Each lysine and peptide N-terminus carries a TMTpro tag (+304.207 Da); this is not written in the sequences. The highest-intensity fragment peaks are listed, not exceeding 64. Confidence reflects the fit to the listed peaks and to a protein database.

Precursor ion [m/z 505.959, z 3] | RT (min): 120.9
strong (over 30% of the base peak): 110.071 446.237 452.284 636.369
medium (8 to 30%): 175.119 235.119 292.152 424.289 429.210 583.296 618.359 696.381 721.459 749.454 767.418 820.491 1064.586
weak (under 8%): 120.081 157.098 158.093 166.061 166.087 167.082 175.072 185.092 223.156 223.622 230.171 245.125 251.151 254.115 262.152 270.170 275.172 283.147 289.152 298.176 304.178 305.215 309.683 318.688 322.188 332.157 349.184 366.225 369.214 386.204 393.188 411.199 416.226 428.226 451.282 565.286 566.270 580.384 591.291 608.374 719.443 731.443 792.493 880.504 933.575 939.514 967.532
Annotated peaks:
imm(H): 110.071
imm(F): 120.081
PS-CO internal: 157.098
y1-NH3: 158.093
PS-H2O internal: 167.082
SS internal: 175.072
y1: 175.119
PS internal: 185.092
LH-CO internal: 223.156
y4++: 223.622
HP internal: 235.119
y2-NH3: 245.125
LH internal: 251.151
y2: 262.152
y5-H2O++: 283.147
y5++: 292.152
PSL internal: 298.176
intact tag: 305.215
ALH internal: 322.188
y3-NH3: 332.157
y3: 349.184
PSLA internal: 369.214
a1: 424.289
y4-H2O: 428.226
y4-NH3: 429.210
y4: 446.237
b1: 452.284
y5-H2O: 565.286
y5-NH3: 566.270
y5: 583.296
a3: 608.374
b3-H2O: 618.359
b3: 636.369
y6: 696.381
a4: 721.459
b4-H2O: 731.443
b4: 749.454
y7: 767.418
a5: 792.493
b5: 820.491
y8: 880.504
b6: 933.575
y9: 967.532
y10: 1064.586
Top hit: FPSLALHPSSR
ID confidence: 99%
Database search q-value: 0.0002
Species: Mus musculus
Precursor neutral mass: 1514.855 Da
Stretches of unproven order: none

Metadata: Organism(s): Mus musculus. Recorded for this sample: strain: Ts65Dn x B6C3F1 offspring; material: cerebral cortex synaptic fraction; extract: Triton-insoluble synaptic fraction. Cleaved with trypsin. These spectra were measured on Orbitrap Fusion.